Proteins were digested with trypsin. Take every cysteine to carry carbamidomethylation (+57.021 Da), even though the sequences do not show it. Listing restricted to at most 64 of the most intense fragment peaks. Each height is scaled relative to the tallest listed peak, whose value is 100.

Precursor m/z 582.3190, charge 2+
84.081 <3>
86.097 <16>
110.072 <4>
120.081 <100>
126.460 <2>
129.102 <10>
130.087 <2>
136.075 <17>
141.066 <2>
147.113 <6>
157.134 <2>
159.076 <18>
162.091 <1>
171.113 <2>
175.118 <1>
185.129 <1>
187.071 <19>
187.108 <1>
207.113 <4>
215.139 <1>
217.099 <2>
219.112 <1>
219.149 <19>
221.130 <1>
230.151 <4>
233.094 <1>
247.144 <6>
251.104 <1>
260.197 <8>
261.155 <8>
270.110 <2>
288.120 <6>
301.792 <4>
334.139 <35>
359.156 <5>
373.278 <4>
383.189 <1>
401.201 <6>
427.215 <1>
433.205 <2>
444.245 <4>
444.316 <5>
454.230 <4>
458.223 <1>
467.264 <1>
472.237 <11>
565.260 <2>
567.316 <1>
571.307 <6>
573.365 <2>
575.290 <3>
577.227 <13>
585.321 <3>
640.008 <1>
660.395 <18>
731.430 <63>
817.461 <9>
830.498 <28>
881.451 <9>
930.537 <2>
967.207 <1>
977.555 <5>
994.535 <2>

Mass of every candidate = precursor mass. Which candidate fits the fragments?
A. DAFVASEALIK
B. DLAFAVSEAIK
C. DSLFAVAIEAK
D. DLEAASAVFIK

A. Count the b and y ions that match: 12 for A, 2 for B, 2 for C and 2 for D.

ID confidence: 99%
Assigned peaks:
- imm(F), 120.081
- y7, 731.430
- b3, 334.139
- y8, 830.498
- int FV-CO, 219.149
- b2, 187.071
- a2, 159.076
- y6, 660.395
- imm(L/I), 86.097
- y1-H2O, 129.102
- y2, 260.197
- y1, 147.113
- int SEAL, 401.201
- int ASE, 288.120
- int FV, 247.144
- int ASEA, 359.156
- y4, 444.316
- y9, 977.555
- y3, 373.278
- imm(K-NH3), 84.081
- int AL-CO, 157.134
- int VA, 171.113
- b4, 433.205
- y5, 573.365
- y1-NH3, 130.087
- int ASE-H2O, 270.110
- int AL, 185.129
- int AF, 219.112